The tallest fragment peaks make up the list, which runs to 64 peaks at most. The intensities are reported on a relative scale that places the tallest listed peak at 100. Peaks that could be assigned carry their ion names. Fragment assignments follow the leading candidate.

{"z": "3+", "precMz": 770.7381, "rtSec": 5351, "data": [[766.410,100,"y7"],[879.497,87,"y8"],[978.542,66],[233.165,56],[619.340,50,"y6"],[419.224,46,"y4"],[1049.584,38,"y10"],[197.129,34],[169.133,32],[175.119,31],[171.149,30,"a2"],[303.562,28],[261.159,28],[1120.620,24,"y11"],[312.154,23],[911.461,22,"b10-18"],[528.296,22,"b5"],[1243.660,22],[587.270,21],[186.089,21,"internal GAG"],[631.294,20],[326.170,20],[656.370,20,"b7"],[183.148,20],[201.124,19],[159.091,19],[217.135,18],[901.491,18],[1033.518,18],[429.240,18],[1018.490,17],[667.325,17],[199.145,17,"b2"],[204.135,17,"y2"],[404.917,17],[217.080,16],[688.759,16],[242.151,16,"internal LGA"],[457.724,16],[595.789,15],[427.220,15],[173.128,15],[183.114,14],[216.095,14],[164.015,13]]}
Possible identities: {"VVDTLGAGDTFNAAVIFSLSQGK": "probable, 90%"}
Precursor error: +0.9 ppm; Taxon: Bos taurus; Neutral mass: 2309.192 Da

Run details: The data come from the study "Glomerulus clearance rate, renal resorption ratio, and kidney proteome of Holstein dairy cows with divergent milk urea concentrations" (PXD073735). Origin (species): Bos taurus. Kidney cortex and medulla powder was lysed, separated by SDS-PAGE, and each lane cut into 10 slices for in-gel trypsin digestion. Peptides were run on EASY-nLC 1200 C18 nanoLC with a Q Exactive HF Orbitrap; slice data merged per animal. Sample details: strain: German Holstein; material: kidney cortex and medulla; medium: total mixed ration, 15% crude protein. The digestion used trypsin. What were the spectra measured on? Q Exactive HF.